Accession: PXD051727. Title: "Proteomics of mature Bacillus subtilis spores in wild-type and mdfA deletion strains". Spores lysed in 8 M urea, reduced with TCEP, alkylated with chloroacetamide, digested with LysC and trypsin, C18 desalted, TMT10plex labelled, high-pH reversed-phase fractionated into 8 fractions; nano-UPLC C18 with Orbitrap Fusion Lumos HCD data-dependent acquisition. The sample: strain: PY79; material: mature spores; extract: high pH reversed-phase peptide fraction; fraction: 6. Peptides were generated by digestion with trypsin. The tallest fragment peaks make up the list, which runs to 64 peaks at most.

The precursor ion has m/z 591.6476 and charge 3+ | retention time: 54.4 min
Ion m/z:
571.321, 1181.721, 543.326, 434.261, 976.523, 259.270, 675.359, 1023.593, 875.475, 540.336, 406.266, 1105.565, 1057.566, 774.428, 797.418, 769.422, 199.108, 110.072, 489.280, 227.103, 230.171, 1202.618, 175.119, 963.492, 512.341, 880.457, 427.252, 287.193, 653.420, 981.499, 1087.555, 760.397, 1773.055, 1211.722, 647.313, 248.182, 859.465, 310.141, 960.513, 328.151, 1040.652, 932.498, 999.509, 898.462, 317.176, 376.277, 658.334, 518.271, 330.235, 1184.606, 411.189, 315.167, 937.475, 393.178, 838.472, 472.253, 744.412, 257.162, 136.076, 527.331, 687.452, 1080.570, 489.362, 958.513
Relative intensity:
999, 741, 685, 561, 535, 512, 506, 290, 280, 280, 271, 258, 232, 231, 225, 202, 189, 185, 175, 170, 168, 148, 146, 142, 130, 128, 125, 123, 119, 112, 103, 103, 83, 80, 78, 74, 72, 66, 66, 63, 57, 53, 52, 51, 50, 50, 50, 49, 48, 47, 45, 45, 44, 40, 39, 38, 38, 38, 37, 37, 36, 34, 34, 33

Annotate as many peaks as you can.
175.119 is y1 | 489.280 is y4 | 675.359 is y5 | 774.428 is y6 | 875.475 is y7 | 976.523 is y8 | 1105.565 is y9 | 1202.618 is y10 | 287.193 is b1 | 434.261 is b2 | 571.321 is b3 | 797.418 is b5 | 898.462 is b6 | 999.509 is b7 | 257.162 is y2-NH3 | 472.253 is y4-NH3 | 658.334 is y5-NH3 | 958.513 is y8-H2O | 1087.555 is y9-H2O | 1184.606 is y10-H2O | 880.457 is b6-H2O | 981.499 is b7-H2O | 1080.570 is b8-H2O | 406.266 is a2 | 543.326 is a3 | 769.422 is a5 | 199.108 is int PE-CO | 227.103 is int PE | 310.141 is int PET-H2O | 315.167 is int SQV | 328.151 is int PET | 110.072 is immonium H | 230.171 is intact tag

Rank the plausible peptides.
[+229.1629]-GFHPETTVWSQVR - 0.99